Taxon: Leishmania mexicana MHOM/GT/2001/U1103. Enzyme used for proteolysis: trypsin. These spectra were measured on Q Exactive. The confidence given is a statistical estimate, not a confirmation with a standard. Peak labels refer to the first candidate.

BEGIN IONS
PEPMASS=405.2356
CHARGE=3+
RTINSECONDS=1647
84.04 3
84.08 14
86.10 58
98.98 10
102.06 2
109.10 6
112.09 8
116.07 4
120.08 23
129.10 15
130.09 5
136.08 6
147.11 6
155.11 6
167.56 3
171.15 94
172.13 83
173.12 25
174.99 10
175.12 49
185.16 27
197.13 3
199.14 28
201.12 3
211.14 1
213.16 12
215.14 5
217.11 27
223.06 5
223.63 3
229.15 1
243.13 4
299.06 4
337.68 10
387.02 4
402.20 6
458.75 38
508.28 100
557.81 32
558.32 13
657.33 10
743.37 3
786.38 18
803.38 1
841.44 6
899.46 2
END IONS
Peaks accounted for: y1 +R at 175.12 | y3 2+ +RD at 223.63 | y5 2+ +VE at 337.68 | y6 2+ +E at 402.20 | y7 2+ +L at 458.75 | y8 2+ +V at 508.28 | y9 2+ +V at 557.81 | b2 +VV at 199.14 | y5-NH3 at 657.33 | y6-NH3 at 786.38 | y7-NH3 at 899.46 | a2 at 171.15 | int. VL-CO at 185.16 | int. VL at 213.16 | int. LE-CO at 215.14 | int. LE at 243.13 | imm(E-H2O) at 84.04 | imm(L/I) at 86.10 | imm(E) at 102.06 | imm(R-NH3) at 112.09
Peptide candidates:
- VVVLEVERDR - 99%
Modifications: none
Formula: C52H92N16O17
Calculated mass: 1212.6826 Da
Precursor error: +1.9 ppm
Intensity explained: 64%
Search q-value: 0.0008
Source protein: Intraflagellar transport protein 81 homolog (LMXM_33_0230, E9B4J1)
Organism: Leishmania mexicana